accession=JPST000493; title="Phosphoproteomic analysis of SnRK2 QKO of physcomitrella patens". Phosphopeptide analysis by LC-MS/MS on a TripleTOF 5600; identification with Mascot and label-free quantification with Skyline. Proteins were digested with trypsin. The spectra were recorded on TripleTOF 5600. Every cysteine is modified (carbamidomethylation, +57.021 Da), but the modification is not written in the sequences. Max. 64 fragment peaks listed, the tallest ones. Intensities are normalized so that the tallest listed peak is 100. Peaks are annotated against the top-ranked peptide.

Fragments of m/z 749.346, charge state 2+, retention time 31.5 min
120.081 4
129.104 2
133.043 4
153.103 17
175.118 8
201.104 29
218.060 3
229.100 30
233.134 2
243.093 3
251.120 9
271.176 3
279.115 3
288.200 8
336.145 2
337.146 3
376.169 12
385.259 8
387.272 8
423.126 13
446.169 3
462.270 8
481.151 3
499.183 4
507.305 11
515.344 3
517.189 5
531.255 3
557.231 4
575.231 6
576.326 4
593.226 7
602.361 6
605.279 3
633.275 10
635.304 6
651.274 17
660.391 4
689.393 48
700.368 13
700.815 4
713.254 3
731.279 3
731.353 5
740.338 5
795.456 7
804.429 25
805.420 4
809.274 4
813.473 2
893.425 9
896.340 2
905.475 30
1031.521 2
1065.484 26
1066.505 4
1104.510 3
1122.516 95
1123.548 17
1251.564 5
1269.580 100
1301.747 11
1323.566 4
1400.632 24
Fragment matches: 175.118 [y1 +R] | 288.200 [y2 +L] | 387.272 [y3 +V] | 602.361 [y5 +SQ] | 689.393 [y6 +S] | 804.429 [y7 +D] | 905.475 [y8 +T] | 1065.484 [y9 +C] | 1122.516 [y10 +G] | 1269.580 [y11 +F] | 635.304 [y11 2+] | 1400.632 [y12 +M] | 700.815 [y12 2+] | 229.100 [b2 +PM] | 376.169 [b3 +F] | 593.226 [b5 +GC] | 896.340 [b8 +TDS] | 1323.566 [b12] | 271.176 [y2-NH3] | 1104.510 [y10-H2O] | 1251.564 [y11-H2O] | 201.104 [a2] | 740.338 [parent-H2O 2+] | 218.060 [int(GC)] | 251.120 [int(MF-CO)] | 279.115 [int(MF)] | 120.081 [Imm-F] | 133.043 [Imm-C(cam)]
Top candidate: PMFGCTDSSQVLR (0.99)
PTMs: only the fixed ones | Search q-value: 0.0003 | Specificity: one end was not made by the enzyme | Stretches of unproven order: S9-Q10